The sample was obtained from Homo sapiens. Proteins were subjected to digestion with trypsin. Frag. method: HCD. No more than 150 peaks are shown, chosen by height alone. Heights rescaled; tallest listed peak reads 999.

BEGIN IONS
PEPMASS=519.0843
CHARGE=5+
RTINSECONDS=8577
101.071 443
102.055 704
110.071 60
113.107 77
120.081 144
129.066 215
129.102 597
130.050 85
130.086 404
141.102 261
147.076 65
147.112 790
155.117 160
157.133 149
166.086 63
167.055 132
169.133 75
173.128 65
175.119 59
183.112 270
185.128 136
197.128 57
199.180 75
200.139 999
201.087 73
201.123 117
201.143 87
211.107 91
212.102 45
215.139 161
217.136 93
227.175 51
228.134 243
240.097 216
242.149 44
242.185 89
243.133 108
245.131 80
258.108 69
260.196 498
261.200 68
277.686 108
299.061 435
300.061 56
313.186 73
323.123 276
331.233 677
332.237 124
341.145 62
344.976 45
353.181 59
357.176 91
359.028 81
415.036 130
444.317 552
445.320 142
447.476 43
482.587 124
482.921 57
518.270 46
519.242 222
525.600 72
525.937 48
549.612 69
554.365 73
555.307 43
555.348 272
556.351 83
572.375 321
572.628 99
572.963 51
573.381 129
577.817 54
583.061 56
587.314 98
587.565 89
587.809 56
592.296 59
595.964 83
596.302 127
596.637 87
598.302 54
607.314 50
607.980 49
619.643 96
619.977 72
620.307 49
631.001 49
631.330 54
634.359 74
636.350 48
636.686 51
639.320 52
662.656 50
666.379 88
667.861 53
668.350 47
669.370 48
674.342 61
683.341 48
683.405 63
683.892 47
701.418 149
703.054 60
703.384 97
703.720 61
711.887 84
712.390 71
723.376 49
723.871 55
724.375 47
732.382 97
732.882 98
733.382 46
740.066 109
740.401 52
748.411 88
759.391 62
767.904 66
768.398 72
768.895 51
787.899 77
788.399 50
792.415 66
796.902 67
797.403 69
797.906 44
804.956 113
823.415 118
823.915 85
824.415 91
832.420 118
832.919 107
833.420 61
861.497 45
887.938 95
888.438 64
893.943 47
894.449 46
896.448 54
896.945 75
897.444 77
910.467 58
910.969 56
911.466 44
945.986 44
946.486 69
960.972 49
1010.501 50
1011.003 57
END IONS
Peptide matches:
1) NLEQTVKDLQHRLDEAEQLALK	99%
Modifications: none; Molecular formula: C111H187N33O38; Calculated mass: 2590.3715 Da; Bonds covered: 14 of 21; Neutral mass: 2590.385 Da
Marked peaks: 147.112 = y1 | 260.196 = y2 | 331.233 = y3 | 444.317 = y4 | 572.375 = y5 | 701.418 = y6 | 711.887 = y12^2 | 555.307 = y14^3 | 636.350 = y16^3 | 669.370 = y17^3 | 703.054 = y18^3 | 228.134 = b2 | 357.176 = b3 | 910.467 = b15^2 | 607.314 = b15^3 | 945.986 = b16^2 | 1010.501 = b17^2 | 129.102 = y1-H2O | 130.086 = y1-NH3 | 242.185 = y2-H2O | 555.348 = y5-NH3 | 683.405 = y6-H2O | 211.107 = b2-NH3 | 723.376 = b12-NH3^2 | 200.139 = a2 | 313.186 = int QLA | 101.071 = Q immonium | 102.055 = E immonium | 110.071 = H immonium | 201.143 = a2 13C | 261.200 = y2 13C | 332.237 = y3 13C | 445.320 = y4 13C | 556.351 = y5-NH3 13C | 573.381 = y5 13C | 636.686 = y16^3 13C | 703.384 = y18^3 13C | 703.720 = y18^3 13C2 | 712.390 = y12^2 13C | 910.969 = b15^2 13C | 911.466 = b15^2 13C2 | 946.486 = b16^2 13C | 1011.003 = b17^2 13C